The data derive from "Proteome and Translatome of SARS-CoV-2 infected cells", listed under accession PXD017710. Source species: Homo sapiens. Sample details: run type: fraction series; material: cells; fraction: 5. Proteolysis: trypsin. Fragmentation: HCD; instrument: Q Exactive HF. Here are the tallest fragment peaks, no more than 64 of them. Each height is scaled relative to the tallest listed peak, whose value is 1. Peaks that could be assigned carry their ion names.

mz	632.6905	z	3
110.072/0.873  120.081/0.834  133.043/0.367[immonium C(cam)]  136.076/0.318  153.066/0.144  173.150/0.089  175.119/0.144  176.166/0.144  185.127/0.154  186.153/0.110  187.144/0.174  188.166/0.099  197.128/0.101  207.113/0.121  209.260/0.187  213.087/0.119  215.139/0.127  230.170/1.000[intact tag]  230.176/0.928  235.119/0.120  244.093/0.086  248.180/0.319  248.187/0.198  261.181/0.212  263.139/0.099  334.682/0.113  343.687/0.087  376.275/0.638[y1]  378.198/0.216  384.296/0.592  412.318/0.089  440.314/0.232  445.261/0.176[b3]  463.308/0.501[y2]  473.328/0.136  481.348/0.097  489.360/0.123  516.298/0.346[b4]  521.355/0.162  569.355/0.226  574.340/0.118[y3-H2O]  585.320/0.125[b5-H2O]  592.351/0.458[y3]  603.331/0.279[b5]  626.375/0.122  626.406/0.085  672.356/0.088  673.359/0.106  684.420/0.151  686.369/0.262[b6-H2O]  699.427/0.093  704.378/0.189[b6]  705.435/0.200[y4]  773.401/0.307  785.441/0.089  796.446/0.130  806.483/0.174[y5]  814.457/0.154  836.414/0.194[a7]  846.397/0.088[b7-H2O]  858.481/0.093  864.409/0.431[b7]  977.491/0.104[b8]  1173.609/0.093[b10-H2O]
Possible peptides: {"[+229.1629]-GSAASTC[+57.0215]ILTIESK[+229.1629]": "very high, 99%"}
Monoisotopic mass: 1895.0440 Da; Precursor error: +3.0 ppm; Intensity explained: 38%; Cleavages seen: 11 of 13; Taxon: Homo sapiens